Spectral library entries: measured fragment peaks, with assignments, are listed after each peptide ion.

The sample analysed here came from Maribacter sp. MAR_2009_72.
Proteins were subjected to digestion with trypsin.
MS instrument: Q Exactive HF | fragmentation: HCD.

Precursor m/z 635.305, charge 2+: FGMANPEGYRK
> 104.053 44 immonium M
> 110.071 24
> 120.081 34 immonium F
> 129.102 75 y1-H2O
> 130.086 7 y1-NH3
> 136.075 14 immonium Y
> 147.112 13 y1
> 158.092 5 internal-AN-CO
> 173.128 13
> 175.119 8
> 183.112 5
> 186.086 5 internal-AN
> 186.124 6
> 189.070 5 internal-GM
> 201.122 19
> 203.085 6 internal-MA
> 205.097 16 b2
> 209.103 5
> 213.374 12
> 217.097 8
> 257.091 8
> 258.145 5
> 261.156 8
> 262.117 15
> 291.116 8
> 304.087 5
> 319.139 6
> 324.168 5
> 336.137 26 b3
> 373.149 9
> 375.200 16 y6 2+
> 379.179 5 a4
> 407.175 6 b4
> 423.710 5 y7-NH3 2+
> 432.222 8 y7 2+
> 467.739 8 y8 2+
> 476.195 10
> 504.187 6 b5-NH3
> 508.268 5
> 521.224 5
> 523.297 14 y4
> 535.813 11
> 541.797 6
> 561.773 11 y10 2+
> 603.289 6 internal-PEGYR
> 617.310 13
> 621.302 14
> 626.794 12 prec-NH3 2+
> 683.380 5
> 735.339 5
> 749.391 100 y6
> 784.427 5
> 806.364 6
> 846.420 5
> 852.407 6
> 855.472 7
> 863.437 33 y7
> 887.441 6
> 917.461 5
> 934.470 21 y8
> 942.523 21
> 955.403 5
> 1122.522 6 y10
> 1123.541 5
Confidence: 99%

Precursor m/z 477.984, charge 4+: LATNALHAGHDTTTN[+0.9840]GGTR
> 136.075 6
> 145.097 8 internal-AT-CO
> 157.133 59 a2
> 173.092 8 internal-AT
> 175.119 10 y1
> 185.128 30 b2
> 186.087 5 internal-NA
> 209.101 8 internal-HA
> 216.097 27 internal-TN
> 251.150 7 internal-LH
> 253.093 5 internal-HD
> 266.124 7 internal-HAG
> 287.135 34 internal-ATN
> 303.647 6 y6 2+
> 304.082 7
> 322.184 5 internal-ALH
> 333.185 8 y3
> 358.171 13 internal-ATNA
> 390.208 100 y4
> 402.194 5
> 408.227 5
> 436.222 5
> 450.701 5
> 459.214 16
> 487.228 7 y5-H2O
> 488.210 8 y5-NH3
> 494.735 8
> 495.230 5
> 501.230 10
> 505.235 77 y5
> 509.736 6
> 510.238 6
> 518.210 9
> 530.740 8 y10 2+
> 536.247 10
> 537.265 6
> 542.254 14
> 551.261 6
> 551.762 6
> 569.933 8
> 575.597 6 y17 3+
> 575.929 7 y17 3+ iso1
> 577.769 6
> 594.768 9 y12 2+
> 606.281 64 y6
> 608.308 6
> 654.283 13 y13-H2O 2+
> 663.293 34 y13 2+
> 701.826 5
> 702.310 5
> 707.329 35 y7
> 710.822 5 y14-H2O 2+
> 719.836 8 y14 2+
> 720.334 13 y14 2+ iso1
> 755.347 9 y15 2+
> 808.378 17 y8
> 812.371 12 y16 2+
> 818.351 5
> 923.401 16 y9
> 1060.461 6 y10
> 1117.488 11 y11
> 1118.473 6
> 1188.511 10 y12
> 1837.326 5
Confidence: 99%